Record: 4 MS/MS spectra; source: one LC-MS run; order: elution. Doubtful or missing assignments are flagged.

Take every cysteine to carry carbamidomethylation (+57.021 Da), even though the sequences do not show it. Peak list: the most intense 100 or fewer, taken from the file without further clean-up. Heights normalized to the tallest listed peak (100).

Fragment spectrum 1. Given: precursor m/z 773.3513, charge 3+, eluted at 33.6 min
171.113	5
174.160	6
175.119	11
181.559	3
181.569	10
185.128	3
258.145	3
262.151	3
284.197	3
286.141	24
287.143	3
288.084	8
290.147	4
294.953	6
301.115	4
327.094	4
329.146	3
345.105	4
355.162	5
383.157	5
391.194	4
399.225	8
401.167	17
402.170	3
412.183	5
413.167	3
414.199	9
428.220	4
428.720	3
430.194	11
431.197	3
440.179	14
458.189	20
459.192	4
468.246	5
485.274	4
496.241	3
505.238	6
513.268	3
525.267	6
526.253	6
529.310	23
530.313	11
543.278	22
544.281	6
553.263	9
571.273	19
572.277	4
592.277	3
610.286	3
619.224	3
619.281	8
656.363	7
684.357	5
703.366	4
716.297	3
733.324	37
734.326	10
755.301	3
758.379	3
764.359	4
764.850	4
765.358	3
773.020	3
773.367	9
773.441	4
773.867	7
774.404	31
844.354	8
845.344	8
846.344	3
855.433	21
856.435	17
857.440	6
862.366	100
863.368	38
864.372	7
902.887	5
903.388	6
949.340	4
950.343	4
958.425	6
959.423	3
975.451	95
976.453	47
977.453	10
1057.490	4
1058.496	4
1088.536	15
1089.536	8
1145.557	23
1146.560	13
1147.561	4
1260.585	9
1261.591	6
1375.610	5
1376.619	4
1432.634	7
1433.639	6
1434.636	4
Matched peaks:
- y1 +R, 175.119
- y2 +S, 262.151
- y4 +PK[Acetyl], 529.310
- y6 +ND, 758.379
- y7 +P, 855.433
- y7^2, 428.220
- y9 +SD, 1057.490
- b2 +LA, 185.128
- b4 +ND, 414.199
- b5 +V, 513.268
- y14-17^2, 845.344
- b5-17, 496.241
- a5, 485.274
- y7^2 iso1, 428.720
- y4 iso1, 530.313
- y7 iso1, 856.435
- y7 iso2, 857.440
- y9 iso1, 1058.496
Sequence: LANDVPMQM[Oxidation]DQSDPNDPK[Acetyl]SR picked at isotope +2, toss-up or LANDVPM[Oxidation]QMDQSDPNDPK[Acetyl]SR picked at isotope +2, long shot
Same sequence; the site is what is uncertain.

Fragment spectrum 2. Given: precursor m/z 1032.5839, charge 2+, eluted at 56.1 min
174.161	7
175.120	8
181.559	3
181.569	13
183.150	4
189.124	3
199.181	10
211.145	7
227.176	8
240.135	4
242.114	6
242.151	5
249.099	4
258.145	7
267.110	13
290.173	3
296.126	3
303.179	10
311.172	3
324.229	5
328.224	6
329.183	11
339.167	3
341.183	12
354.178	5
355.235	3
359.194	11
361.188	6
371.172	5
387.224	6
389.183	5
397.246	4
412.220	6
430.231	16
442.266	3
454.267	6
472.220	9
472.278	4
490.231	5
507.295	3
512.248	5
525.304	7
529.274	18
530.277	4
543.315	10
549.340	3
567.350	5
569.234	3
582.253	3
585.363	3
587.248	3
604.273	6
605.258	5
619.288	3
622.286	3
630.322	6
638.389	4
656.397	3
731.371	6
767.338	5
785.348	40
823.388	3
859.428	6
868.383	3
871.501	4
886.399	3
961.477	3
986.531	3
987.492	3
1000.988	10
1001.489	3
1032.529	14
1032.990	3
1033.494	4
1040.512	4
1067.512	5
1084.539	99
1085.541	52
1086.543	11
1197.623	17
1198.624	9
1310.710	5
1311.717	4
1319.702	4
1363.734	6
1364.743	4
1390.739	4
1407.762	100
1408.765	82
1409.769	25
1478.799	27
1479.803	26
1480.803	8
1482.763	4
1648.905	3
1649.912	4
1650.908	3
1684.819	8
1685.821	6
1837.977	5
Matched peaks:
- y1 +R, 175.120
- y2 +Q, 303.179
- y4 +PE, 529.274
- y5 +T, 630.322
- y6 +T, 731.371
- y7 +Q, 859.428
- y8 +Q, 987.492
- y9 +P, 1084.539
- y10 +L, 1197.623
- y11 +L, 1310.710
- y12 +P, 1407.762
- y13 +A, 1478.799
- y14 +K[Acetyl], 1648.905
- b2 +II, 227.176
- b3 +T, 328.224
- b5 +SK[Acetyl], 585.363
- b6 +A, 656.397
- y4-17, 512.248
- y9-17, 1067.512
- y12-17, 1390.739
- b4-18, 397.246
- b5-18, 567.350
- b6-18, 638.389
- a2, 199.181
- int. PL-28, 183.150
- int. PL, 211.145
- int. SK[Acetyl]-18, 240.135
- int. K[Acetyl]A, 242.151
- int. SK[Acetyl], 258.145
- int. SK[Acetyl]A-18, 311.172
- int. PLL, 324.229
- int. SK[Acetyl]A, 329.183
- int. TSK[Acetyl]-18, 341.183
- int. PQQ, 354.178
- int. TSK[Acetyl], 359.194
- int. TSK[Acetyl]A, 430.231
- int. ITSK[Acetyl], 472.278
- int. PLLPQ, 549.340
- y4 iso1, 530.277
- y9 iso1, 1085.541
- y9 iso2, 1086.543
- y10 iso1, 1198.624
- y11 iso1, 1311.717
- y12 iso1, 1408.765
- y12 iso2, 1409.769
- y13 iso1, 1479.803
- y13 iso2, 1480.803
- y14 iso1, 1649.912
- y14 iso2, 1650.908
Sequence: IITSK[Acetyl]APLLPQQTTPEQR picked at isotope +1, near certain

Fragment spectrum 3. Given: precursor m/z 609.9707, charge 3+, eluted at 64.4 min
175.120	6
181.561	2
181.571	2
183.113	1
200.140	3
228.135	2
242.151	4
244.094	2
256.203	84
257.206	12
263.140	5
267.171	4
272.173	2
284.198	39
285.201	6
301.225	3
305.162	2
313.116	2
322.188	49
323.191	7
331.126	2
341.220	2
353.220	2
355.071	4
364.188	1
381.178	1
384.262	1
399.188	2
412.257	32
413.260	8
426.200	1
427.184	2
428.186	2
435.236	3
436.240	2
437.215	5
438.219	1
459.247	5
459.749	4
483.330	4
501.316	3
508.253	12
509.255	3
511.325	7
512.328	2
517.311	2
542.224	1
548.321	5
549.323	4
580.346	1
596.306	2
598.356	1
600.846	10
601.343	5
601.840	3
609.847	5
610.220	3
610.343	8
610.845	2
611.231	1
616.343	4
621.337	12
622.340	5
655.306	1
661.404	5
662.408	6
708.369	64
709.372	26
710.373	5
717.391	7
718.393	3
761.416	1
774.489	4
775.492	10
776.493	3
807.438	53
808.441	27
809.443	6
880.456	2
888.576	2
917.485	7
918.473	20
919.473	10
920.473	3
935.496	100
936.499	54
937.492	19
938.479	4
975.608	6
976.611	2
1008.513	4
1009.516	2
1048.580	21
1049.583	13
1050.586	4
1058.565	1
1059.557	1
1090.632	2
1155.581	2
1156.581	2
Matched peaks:
- y1 +R, 175.120
- y4 +NVI, 501.316
- y5 +D, 616.343
- y6 +T, 717.391
- y7 +Y, 880.456
- y9 +AG, 1008.513
- y10 +F, 1155.581
- b4, 331.126
- b4-18, 313.116
- b6-18, 542.224
- b7-18, 655.306
- y6 iso1, 718.393
- y9 iso1, 1009.516
- y10 iso1, 1156.581
Sequence: SADGQTLFAGYTDNVIR, very likely

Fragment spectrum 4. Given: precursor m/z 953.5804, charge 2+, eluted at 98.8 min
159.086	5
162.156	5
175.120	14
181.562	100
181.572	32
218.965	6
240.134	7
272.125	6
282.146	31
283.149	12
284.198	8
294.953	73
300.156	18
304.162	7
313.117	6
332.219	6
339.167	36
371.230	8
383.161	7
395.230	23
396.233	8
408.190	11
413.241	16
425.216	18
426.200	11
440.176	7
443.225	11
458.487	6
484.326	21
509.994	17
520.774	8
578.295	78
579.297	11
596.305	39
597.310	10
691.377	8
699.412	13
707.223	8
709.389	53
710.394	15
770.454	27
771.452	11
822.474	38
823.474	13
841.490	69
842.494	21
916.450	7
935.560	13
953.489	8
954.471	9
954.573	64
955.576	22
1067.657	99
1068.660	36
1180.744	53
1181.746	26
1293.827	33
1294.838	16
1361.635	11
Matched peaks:
- y1 +R, 175.120
- y4 +PVL, 484.326
- y6 +NT, 699.412
- y7 +A, 770.454
- y8 +A, 841.490
- y10 +II, 1067.657
- y11 +I, 1180.744
- y12 +L, 1293.827
- b4, 443.225
- b3-17, 339.167
- b4-18, 425.216
- b4-17, 426.200
- b5-17, 596.305
- b6-17, 709.389
- b7-17, 822.474
- b8-17, 935.560
- int. K[Acetyl]L, 284.198
- int. SK[Acetyl]L, 371.230
- b5-17 iso1, 597.310
- b6-17 iso1, 710.394
- y7 iso1, 771.452
- b7-17 iso1, 823.474
- y8 iso1, 842.494
- y10 iso1, 1068.660
- y11 iso1, 1181.746
- y12 iso1, 1294.838
Sequence: QGK[Acetyl]SK[Acetyl]LIIIAANTPVLR, very likely

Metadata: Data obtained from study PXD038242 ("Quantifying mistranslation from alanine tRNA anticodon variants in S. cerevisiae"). This sample is of Saccharomyces cerevisiae origin. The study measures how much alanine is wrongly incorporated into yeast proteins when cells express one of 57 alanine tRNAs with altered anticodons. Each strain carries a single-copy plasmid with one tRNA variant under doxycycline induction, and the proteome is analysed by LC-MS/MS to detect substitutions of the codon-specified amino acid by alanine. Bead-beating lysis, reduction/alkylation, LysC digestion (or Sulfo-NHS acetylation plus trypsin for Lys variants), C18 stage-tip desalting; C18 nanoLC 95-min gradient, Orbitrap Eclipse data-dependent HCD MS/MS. Sample conditions: material: cells; medium: medium lacking leucine and uracil. Digest: trypsin. Run on Orbitrap Eclipse, fragmented with HCD.